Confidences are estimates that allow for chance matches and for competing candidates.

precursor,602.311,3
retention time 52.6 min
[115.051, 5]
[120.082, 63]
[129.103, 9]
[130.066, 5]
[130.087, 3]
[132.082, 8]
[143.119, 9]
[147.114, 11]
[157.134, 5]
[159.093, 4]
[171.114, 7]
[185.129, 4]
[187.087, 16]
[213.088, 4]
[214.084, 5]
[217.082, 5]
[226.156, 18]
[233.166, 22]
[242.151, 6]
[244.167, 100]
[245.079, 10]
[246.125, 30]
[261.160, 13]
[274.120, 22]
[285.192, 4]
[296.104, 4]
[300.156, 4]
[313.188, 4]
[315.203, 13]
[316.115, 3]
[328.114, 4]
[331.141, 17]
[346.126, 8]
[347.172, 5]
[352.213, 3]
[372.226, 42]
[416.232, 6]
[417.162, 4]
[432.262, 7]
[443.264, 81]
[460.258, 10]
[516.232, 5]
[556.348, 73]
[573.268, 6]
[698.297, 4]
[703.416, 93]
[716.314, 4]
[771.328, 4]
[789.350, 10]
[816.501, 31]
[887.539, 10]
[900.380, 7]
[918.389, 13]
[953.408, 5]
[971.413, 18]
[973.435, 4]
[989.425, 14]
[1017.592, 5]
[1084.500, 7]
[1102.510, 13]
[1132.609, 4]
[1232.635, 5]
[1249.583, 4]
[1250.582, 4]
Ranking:
* SWGLETDEALFLAGAPK | 99%
Modifications: none
Chemical formula: C83H125N19O26
Intensity explained: 88%
Source protein: Cytosolic 5'-nucleotidase 1A (NT5C1A, Q9BXI3)
Location: 298-314
Measured neutral mass: 1803.911 Da
Stretches of unproven order: S1-W2, L4-E5, T6-D7
Matched peaks:
- 244.167: y2
- 703.416: y7
- 443.264: y5
- 556.348: y6
- 120.082: imm. F
- 372.226: y4
- 816.501: y8
- 246.125: a2
- 233.166: internal-LF-28
- 274.120: b2
- 226.156: y2-18
- 971.413: b9-18
- 331.141: b3
- 989.425: b9
- 918.389: b8
- 315.203: y3
- 1102.510: b10
- 261.160: internal-LF
- 147.114: y1
- 789.350: b7
- 887.539: y9
- 245.079: internal-DE
- 129.103: y1-18
- 143.119: internal-GL-28
- 346.126: internal-ETD
- 1084.500: b10-18
- 900.380: b8-18
- 171.114: internal-GL
- 573.268: b5
- 242.151: internal-LAG
- 217.082: internal-TD
- 157.134: internal-AL-28
- 313.188: internal-LAGA
- 159.093: imm. W
- 185.129: internal-AL
- 771.328: b7-18
- 1250.582: b11 iso1
- 1249.583: b11
- 328.114: internal-ETD-18
- 417.162: internal-TDEA
- 300.156: internal-GLE
- 316.115: internal-DEA
- 352.213: y7^2+
- 130.087: y1-17

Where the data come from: Source organism: Homo sapiens. enzyme=trypsin. Fragmentation by HCD.